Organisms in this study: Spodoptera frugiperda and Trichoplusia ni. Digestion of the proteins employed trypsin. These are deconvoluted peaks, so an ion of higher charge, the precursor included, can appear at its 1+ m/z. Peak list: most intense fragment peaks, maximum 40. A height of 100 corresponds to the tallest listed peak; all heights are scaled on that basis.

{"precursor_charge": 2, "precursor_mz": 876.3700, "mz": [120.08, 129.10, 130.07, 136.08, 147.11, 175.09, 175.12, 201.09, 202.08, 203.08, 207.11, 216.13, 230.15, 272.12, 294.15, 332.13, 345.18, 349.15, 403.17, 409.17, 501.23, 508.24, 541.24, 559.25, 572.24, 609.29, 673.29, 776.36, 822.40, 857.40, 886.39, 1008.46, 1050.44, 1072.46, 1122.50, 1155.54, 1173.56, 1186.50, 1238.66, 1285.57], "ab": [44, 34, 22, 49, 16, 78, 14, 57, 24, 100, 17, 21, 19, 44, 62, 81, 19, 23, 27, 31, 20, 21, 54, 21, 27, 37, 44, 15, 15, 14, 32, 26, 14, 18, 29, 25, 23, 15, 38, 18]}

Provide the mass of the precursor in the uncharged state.
1750.725 Da; that is (m/z − 1.00728) times 2.

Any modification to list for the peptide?
Yes. Mods: oxidation on M14.

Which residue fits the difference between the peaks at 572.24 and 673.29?
Observed difference: 101.05. Matching residue: threonine (T). Residue mass: 101.05.

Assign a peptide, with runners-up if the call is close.
MAEAYNGENVTYDM[Oxidation]K
Certainty: 99%

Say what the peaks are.
y1-H2O = 129.10, imm(Y) = 136.08, y1 = 147.11, a2 = 175.09, AE internal = 201.09, b2 = 203.08, y2-CH4SO = 230.15, AEA internal = 272.12, y2 = 294.15, b3 = 332.13, y3-CH4SO = 345.18, AYN internal = 349.15, b4 = 403.17, y3 = 409.17, y4-CH4SO = 508.24, y4 = 572.24, y5-CH4SO = 609.29, y5 = 673.29, y7-CH4SO = 822.40, y7 = 886.39, y9-CH4SO = 1008.46, y9 = 1072.46, y10-CH4SO = 1122.50, y10 = 1186.50, y11-CH4SO = 1285.57

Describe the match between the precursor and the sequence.
Theoretical m/z = 876.3662, thus error = +4.3 ppm.